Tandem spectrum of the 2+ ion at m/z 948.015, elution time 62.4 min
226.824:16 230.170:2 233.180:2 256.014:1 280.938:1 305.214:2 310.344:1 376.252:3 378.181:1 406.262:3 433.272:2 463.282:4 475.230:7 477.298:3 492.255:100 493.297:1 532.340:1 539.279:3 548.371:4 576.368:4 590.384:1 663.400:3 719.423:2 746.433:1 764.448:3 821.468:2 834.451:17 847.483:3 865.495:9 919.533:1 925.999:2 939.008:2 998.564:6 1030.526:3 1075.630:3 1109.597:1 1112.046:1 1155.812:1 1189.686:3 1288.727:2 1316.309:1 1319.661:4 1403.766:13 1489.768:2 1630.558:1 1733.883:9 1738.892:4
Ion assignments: y4 (492.255) | b11 (1403.766) | b6 (865.495) | y4-NH3 (475.230) | y12 (1319.661) | b3 (576.368) | a3 (548.371) | b2 (463.282) | b1 (406.262) | y9 (1030.526) | b8 (1075.630) | b4 (663.400) | b6-H2O (847.483) | b5 (764.448) | int. PINVD (539.279) | b9 (1189.686) | precursor-H2O^2+ (939.008) | y14 (1489.768) | cleaved tag (305.214) | b10 (1288.727) | b5-H2O (746.433) | y3-NH3 (378.181)
Peptide candidates:
#1 (+304.21)-TGISTTPINVDPGYR	99%
Molecular formula: C77[13C]7H136N20[15N]2O27 | Monoisotopic mass: 1894.0121 Da | Intensity explained: 68% | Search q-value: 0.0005 | Protein: CUB domain-containing protein (Bd1247, Q6MNK4) | Location: 1405-1419 | Species: Bdellovibrio bacteriovorus | Measured neutral mass: 1894.015 Da | Residues whose order the peaks leave open: P7-I8, P12-R15

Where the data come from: The sample comes from Bdellovibrio bacteriovorus HD100. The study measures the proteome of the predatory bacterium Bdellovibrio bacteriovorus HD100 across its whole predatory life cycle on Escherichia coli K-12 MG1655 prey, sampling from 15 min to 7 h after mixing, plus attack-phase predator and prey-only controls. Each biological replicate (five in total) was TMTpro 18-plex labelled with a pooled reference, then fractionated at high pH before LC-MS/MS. Recorded for this sample: strain: HD100 and K-12 MG1655; material: cell pellet; genotype: wild type; medium: Ca/HEPES buffer. The enzyme used for digestion was trypsin. The peptides were measured on Orbitrap Fusion Lumos.